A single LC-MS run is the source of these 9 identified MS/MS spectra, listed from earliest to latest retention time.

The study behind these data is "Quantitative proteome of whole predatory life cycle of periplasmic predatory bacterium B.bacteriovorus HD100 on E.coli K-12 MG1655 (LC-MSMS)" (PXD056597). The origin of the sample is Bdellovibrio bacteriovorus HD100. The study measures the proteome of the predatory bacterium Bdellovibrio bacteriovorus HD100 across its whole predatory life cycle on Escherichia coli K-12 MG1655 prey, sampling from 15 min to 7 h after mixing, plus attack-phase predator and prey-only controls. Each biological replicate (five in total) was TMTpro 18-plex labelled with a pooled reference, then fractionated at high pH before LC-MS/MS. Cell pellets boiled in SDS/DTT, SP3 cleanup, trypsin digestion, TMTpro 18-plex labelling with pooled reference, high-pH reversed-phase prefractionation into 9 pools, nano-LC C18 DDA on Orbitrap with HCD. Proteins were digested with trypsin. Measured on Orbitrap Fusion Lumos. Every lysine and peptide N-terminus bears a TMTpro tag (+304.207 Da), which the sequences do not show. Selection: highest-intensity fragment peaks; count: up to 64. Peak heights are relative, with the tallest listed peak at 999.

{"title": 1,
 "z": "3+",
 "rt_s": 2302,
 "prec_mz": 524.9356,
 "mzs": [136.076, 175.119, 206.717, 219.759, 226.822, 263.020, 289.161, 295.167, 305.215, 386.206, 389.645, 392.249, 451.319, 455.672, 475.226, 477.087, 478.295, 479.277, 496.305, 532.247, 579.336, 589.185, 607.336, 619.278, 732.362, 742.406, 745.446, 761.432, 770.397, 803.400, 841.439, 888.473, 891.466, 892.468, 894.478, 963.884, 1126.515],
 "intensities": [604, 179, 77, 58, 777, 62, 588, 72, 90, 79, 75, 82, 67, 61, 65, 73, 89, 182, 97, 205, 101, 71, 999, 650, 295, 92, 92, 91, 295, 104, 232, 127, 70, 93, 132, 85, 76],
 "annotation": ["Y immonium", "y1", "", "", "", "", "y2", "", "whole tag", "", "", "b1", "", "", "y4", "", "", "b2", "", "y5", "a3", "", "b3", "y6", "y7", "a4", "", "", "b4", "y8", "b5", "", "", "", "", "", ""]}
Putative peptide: SSQYAISGADNR (firm, 99%)
Molecular formula: C59[13C]7H106N18[15N]2O24; Monoisotopic mass: 1571.7864 Da; Error: -0.9 ppm; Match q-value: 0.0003

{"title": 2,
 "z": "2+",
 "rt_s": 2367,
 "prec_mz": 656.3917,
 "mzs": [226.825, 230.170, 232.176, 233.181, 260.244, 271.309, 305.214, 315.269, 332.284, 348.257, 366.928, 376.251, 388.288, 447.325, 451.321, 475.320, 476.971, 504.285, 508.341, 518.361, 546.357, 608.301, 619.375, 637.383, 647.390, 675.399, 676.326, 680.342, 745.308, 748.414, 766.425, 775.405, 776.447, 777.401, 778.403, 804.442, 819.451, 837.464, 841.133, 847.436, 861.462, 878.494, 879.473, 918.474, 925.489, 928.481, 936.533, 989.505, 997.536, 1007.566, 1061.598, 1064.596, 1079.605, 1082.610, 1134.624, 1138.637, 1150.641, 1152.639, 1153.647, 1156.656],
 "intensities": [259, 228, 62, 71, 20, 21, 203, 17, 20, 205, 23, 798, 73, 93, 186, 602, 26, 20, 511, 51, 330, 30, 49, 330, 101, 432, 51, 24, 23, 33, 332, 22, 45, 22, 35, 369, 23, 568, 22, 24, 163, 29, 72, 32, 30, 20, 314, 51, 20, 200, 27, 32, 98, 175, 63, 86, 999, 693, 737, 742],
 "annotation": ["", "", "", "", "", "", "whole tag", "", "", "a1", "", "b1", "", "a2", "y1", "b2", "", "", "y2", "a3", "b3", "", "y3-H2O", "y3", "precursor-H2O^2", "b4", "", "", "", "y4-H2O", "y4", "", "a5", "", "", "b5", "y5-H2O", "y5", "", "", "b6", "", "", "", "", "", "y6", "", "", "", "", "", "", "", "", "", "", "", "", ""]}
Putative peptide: AVAEEGK (firm, 99%)
Molecular formula: C45[13C]14H100N10[15N]4O18; Monoisotopic mass: 1310.7691 Da; Error: -0.2 ppm; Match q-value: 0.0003

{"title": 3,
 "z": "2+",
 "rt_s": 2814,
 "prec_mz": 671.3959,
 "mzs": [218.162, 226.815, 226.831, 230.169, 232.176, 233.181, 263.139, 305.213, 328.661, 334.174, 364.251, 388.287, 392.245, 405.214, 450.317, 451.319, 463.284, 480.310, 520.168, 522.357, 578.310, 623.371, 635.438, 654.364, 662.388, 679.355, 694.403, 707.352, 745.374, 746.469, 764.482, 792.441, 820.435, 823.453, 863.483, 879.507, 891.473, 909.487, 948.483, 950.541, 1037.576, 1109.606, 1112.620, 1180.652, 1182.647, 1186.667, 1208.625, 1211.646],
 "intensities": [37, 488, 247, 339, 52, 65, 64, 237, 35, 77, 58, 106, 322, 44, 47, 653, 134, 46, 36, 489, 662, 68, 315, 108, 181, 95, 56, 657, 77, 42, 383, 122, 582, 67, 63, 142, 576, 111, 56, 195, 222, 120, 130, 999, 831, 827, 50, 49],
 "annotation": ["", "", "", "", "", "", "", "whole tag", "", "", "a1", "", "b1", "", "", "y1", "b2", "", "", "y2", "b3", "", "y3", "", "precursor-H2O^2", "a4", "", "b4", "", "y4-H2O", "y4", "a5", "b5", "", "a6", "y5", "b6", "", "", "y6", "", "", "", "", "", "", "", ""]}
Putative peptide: SADELAK (firm, 99%)
Molecular formula: C46[13C]14H102N10[15N]4O19; Monoisotopic mass: 1340.7797 Da; Error: -1.8 ppm; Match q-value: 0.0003

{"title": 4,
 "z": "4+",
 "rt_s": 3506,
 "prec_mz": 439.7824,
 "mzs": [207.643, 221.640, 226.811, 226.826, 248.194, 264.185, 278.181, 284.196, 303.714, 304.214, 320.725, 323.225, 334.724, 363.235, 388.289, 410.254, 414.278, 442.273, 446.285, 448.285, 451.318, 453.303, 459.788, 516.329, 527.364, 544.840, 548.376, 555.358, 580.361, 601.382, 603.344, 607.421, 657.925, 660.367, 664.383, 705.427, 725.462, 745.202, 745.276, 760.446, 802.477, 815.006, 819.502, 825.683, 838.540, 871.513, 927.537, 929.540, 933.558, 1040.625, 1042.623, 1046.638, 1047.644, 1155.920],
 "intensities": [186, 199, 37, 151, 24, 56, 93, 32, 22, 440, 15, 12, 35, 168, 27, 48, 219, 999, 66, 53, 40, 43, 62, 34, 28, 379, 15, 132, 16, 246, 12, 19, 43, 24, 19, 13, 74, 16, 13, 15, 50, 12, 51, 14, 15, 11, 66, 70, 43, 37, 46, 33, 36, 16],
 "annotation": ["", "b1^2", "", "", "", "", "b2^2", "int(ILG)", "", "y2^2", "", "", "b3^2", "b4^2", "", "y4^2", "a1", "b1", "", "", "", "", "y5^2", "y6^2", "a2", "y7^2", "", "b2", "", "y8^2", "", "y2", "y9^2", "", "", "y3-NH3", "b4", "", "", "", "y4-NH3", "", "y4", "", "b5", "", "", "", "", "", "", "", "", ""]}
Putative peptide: HILGIVPDKR (firm, 99%)
Molecular formula: C68[13C]14H140N18[15N]4O19; Monoisotopic mass: 1755.1016 Da; Error: -0.6 ppm; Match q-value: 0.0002

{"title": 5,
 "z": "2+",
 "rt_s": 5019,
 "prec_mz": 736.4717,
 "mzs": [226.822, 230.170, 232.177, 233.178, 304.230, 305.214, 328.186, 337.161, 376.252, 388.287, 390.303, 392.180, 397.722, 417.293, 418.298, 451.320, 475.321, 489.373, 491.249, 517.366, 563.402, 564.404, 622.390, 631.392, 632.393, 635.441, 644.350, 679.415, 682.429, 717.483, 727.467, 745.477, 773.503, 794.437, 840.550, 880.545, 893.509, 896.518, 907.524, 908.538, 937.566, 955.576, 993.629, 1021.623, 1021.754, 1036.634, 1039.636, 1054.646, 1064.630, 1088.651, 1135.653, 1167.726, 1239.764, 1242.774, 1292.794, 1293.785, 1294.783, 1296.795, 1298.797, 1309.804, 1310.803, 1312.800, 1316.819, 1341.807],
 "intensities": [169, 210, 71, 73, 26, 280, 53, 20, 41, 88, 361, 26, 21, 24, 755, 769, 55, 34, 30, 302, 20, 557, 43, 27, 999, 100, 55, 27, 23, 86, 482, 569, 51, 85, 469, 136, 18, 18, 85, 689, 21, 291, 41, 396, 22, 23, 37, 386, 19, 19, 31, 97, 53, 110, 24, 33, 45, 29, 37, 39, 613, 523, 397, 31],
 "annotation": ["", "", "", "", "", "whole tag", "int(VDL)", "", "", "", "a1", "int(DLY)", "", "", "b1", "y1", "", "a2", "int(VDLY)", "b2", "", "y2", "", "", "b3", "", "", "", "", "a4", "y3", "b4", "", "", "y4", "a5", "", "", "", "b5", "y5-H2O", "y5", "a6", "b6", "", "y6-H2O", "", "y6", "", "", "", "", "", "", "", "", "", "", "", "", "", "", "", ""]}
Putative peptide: IVDLYLK (firm, 99%)
Molecular formula: C58[13C]14H120N10[15N]4O17; Monoisotopic mass: 1470.9307 Da; Error: -1.3 ppm; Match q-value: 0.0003

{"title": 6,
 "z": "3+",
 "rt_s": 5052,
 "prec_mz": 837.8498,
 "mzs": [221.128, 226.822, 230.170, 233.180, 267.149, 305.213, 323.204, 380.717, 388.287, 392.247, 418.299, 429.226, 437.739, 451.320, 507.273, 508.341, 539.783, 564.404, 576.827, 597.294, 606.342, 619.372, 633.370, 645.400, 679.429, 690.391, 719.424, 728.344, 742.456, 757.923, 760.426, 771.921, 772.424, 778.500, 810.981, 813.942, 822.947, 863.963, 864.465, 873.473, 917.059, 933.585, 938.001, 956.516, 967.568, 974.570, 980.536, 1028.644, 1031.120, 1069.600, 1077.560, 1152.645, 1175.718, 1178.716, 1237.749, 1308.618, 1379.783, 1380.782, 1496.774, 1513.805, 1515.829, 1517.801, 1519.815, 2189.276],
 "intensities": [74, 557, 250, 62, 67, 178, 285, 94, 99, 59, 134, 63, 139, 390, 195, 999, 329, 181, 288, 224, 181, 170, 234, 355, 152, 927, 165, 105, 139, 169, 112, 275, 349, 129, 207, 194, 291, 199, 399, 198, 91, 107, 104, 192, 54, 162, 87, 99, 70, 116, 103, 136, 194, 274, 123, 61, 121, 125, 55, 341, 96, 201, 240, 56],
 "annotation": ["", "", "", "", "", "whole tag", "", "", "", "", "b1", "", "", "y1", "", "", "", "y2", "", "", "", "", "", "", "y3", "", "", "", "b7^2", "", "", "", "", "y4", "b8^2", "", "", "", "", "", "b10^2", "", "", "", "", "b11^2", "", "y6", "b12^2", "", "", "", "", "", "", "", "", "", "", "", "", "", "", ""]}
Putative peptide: LIDLYKEHLVDLK (good, 90%)
Molecular formula: C99[13C]21H198N20[15N]6O30; Monoisotopic mass: 2510.5294 Da; Error: -0.7 ppm; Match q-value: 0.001
Probably co-isolated: FRPYVGAGINYTTFFDNGFNDHGK, 4+, precursor 837.18. Ions: 508.34 y2, 645.40 y3, 760.43 y4, 967.57 b5, 1152.65 b8, 1379.78 b10

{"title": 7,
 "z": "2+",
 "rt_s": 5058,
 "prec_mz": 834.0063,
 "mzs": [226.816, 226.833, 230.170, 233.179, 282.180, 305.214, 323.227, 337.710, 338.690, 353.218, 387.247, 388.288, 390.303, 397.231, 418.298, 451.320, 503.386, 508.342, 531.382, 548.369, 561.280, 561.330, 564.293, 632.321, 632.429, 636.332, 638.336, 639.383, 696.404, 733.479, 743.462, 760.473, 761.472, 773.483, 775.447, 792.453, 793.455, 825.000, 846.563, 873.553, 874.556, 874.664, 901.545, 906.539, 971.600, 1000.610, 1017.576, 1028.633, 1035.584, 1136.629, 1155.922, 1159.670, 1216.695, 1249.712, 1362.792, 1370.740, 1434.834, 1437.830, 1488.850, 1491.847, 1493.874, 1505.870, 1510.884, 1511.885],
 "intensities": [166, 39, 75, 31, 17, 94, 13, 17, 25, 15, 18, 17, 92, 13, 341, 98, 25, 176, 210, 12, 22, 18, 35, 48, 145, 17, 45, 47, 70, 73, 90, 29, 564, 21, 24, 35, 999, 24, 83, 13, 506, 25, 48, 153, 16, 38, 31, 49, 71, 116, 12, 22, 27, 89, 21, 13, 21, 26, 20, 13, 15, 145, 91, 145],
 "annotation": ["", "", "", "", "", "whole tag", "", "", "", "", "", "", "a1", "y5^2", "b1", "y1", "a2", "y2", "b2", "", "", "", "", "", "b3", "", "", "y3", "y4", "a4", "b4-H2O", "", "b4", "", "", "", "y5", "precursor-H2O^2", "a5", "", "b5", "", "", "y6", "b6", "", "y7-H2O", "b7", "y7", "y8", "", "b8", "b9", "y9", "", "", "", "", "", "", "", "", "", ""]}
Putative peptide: LLTELPGMGK (firm, 99%)
Molecular formula: C63[13C]14H133N13[15N]4O20S; Monoisotopic mass: 1665.9985 Da; Error: -0.2 ppm; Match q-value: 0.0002

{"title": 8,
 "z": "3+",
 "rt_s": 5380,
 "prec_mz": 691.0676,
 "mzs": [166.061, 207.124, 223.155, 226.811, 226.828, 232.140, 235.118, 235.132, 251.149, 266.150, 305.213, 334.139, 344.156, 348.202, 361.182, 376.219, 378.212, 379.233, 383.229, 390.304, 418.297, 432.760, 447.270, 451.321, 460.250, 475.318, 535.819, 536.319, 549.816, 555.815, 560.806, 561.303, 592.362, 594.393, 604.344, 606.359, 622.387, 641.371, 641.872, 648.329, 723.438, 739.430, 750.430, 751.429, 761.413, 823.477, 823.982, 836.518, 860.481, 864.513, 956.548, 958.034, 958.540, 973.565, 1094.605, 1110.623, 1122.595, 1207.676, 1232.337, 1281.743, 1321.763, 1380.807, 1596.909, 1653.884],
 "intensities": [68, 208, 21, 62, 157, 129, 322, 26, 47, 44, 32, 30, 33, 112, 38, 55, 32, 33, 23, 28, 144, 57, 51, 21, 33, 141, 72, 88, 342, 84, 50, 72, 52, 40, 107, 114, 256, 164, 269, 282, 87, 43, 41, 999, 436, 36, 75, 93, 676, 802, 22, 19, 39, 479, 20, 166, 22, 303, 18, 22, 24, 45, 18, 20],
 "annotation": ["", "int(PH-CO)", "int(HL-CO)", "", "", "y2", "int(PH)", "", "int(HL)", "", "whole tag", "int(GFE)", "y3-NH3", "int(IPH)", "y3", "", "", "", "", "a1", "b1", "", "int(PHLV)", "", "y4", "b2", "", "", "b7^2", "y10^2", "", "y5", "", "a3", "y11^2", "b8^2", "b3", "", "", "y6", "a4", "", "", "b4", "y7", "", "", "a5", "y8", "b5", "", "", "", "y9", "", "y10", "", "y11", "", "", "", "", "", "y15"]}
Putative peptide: IGFEIPHLVISTVEGR (firm, 99%)
Molecular formula: C89[13C]7H156N22[15N]2O26; Monoisotopic mass: 2070.1798 Da; Error: +0.6 ppm; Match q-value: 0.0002

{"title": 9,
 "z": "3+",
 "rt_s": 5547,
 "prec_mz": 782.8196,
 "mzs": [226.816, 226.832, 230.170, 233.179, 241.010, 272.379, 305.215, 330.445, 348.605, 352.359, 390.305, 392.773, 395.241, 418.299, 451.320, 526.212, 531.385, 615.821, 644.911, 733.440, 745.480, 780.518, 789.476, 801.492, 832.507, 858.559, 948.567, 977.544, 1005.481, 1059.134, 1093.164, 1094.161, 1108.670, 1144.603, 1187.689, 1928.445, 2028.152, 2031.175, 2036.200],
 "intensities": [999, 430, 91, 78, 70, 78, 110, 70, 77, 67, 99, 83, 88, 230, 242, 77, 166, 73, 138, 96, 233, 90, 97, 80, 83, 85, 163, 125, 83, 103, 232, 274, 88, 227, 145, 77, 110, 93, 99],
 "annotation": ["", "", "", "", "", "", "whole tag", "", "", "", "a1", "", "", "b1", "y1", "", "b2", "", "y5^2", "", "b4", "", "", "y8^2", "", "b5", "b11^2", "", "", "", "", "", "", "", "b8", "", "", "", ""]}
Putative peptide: LIVDLAEELYKK (firm, 99%)
Molecular formula: C91[13C]21H187N17[15N]6O29; Monoisotopic mass: 2345.4392 Da; Error: -0.9 ppm; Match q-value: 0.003